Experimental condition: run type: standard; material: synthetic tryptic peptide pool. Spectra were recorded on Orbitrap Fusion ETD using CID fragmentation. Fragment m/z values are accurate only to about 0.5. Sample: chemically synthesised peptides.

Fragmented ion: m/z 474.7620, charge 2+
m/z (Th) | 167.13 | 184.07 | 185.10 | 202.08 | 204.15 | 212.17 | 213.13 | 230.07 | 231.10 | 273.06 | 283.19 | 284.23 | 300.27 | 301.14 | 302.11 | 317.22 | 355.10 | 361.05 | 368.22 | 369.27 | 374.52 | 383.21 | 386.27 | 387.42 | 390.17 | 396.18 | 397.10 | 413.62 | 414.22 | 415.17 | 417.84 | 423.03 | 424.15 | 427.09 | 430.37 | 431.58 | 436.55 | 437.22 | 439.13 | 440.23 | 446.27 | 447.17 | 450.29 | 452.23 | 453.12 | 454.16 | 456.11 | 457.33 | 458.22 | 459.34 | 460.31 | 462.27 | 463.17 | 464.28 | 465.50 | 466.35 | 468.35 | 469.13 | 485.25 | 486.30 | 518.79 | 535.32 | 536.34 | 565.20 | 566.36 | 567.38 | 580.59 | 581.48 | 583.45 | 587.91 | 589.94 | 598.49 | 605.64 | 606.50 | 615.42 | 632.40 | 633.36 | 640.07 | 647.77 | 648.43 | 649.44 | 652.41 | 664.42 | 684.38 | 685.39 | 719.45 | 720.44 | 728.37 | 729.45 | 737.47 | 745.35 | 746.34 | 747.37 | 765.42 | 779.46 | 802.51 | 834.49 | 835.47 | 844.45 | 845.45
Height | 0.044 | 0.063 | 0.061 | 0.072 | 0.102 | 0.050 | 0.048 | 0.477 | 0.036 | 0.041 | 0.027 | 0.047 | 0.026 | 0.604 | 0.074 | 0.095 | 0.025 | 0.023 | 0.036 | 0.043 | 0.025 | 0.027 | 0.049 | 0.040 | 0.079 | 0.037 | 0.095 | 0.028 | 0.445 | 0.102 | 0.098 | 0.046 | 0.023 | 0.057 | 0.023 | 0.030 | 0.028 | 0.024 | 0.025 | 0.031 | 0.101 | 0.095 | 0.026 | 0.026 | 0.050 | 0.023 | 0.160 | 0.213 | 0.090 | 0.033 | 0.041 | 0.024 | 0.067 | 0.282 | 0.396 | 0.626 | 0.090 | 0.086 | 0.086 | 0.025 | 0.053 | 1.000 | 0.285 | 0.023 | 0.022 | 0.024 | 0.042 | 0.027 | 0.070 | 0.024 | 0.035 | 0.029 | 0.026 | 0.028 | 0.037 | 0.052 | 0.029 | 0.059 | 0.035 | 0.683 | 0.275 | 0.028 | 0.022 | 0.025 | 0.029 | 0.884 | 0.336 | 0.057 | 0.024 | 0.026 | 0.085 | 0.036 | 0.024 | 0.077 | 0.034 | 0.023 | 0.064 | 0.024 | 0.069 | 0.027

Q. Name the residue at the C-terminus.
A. It is lysine (K).

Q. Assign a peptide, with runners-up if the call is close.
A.
1. NDALAFLGK (99%)

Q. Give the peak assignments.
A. y2 204.15, y3 317.22, y4 464.28, y5 535.32, y6 648.43, y7 719.45, y8 834.49, y8²⁺ 417.84, b2 230.07, b3 301.14, b4 414.22, b5 485.25, b6 632.40, b7 745.35, b8 802.51, y4-H2O 446.27, b2-H2O 212.17, b3-H2O 283.19, b4-H2O 396.18, b4-NH3 397.10, b7-NH3 728.37, a2 202.08, precursor-H2O²⁺ 465.50, b4+i 415.17, b5+i 486.30, y5+i 536.34, y6+i 649.44, y7+i 720.44, b7-NH3+i 729.45, b7+i 746.34, y8+i 835.47

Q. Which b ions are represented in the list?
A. b2, b3, b4, b5, b6, b7 and b8.

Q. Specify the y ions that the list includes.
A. y2, y3, y4, y5, y6, y7 and y8.

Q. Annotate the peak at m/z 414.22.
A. What appears at m/z 414.22 is b4, namely the first 4 residues (NDAL), charge 1+.